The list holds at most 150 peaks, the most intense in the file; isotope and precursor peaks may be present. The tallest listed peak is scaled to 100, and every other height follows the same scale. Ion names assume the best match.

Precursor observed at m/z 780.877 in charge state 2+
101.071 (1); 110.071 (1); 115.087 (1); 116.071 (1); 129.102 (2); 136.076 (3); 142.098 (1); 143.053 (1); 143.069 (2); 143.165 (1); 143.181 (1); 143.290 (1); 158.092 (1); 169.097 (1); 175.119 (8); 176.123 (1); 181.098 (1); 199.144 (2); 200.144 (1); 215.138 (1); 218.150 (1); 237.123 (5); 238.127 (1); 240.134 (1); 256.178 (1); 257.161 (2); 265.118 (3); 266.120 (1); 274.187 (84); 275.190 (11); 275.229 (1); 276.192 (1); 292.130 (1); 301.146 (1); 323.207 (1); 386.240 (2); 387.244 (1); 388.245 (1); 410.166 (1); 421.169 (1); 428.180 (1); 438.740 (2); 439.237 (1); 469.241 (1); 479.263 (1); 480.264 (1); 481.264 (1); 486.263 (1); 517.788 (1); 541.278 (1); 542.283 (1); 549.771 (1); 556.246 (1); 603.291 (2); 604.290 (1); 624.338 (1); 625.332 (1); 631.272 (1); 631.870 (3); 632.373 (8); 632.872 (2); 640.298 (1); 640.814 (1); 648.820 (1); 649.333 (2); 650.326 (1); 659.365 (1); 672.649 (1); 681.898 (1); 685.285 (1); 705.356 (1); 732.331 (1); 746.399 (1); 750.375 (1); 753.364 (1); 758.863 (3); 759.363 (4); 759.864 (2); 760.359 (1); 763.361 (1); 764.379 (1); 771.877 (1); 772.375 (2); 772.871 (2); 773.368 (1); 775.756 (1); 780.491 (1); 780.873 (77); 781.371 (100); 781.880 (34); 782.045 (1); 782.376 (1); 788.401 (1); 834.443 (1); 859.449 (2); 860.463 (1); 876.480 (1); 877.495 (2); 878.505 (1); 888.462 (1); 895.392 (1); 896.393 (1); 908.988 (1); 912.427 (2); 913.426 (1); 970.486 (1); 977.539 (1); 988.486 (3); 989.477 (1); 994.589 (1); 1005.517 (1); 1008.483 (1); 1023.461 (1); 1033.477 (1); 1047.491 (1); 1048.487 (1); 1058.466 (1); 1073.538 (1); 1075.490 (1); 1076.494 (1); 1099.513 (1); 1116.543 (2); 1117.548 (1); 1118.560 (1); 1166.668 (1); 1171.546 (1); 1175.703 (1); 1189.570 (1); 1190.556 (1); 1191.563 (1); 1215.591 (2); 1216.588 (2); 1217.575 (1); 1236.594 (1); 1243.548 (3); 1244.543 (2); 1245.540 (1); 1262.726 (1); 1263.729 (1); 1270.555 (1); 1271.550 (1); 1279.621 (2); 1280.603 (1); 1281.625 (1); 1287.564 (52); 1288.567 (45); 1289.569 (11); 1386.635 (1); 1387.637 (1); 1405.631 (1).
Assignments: y1 175.119, y2 274.187, y4 486.263, y5 649.333, y7 876.480, y7++ 438.740, y8 1005.517, y10++ 648.820, b2 265.118, b3 428.180, b4 556.246, b5 685.285, b7 912.427, b8 1075.490, b10 1287.564, b11 1386.635, y1-NH3 158.092, y2-H2O 256.178, y2-NH3 257.161, y4-NH3 469.241, y6-NH3 788.401, y7-NH3 859.449, y8-NH3 988.486, y9-NH3 1116.543, y10-NH3 1279.621, y10-NH3++ 640.298, b3-H2O 410.166, b7-NH3 895.392, b8-NH3 1058.466, b10-NH3 1270.555, a2 237.123, a8 1047.491, precursor-H2O++ 771.877, precursor-NH3++ 772.375, precursor++ 780.873, YQ internal 292.130, YQE internal 421.169, imm Q 101.071, imm Y 136.076, y1 isotope 176.123, a2 isotope 238.127, b2 isotope 266.120, y2 isotope 275.190, y2 2nd isotope 276.192, y7++ isotope 439.237, precursor-NH3++ isotope 772.871, precursor-NH3++ 2nd isotope 773.368, precursor++ isotope 781.371, precursor++ 2nd isotope 781.880, precursor++ 3rd isotope 782.376, b7-NH3 isotope 896.393, b7 isotope 913.426, a8 isotope 1048.487, b8 isotope 1076.494, y9-NH3 isotope 1117.548, y9-NH3 2nd isotope 1118.560, b10-NH3 isotope 1271.550, b10 isotope 1288.567, b10 2nd isotope 1289.569, b11 isotope 1387.637
Sequences that fit:
1) TYYQEARYPDVR: secure, 99%
Mods: none
Calculated monoisotopic mass: 1559.7369 Da
Explained intensity: 85%
Source protein: Outer membrane protein assembly factor BamA (Amuc_1053, B2UQZ4)
Location: 181-192
Residues the ladder does not order: T1-Y2, A6-R7, P9-D10

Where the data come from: The sample under study is from Akkermansia muciniphila ATCC BAA-835. Recorded for this sample: strain: MucT (ATCC BAA-835); material: cells; medium: basal medium; treatment: vehicle control; time: 21 h. Protein cleavage by trypsin. Spectra were acquired by HCD fragmentation; the instrument was Orbitrap Exploris 480.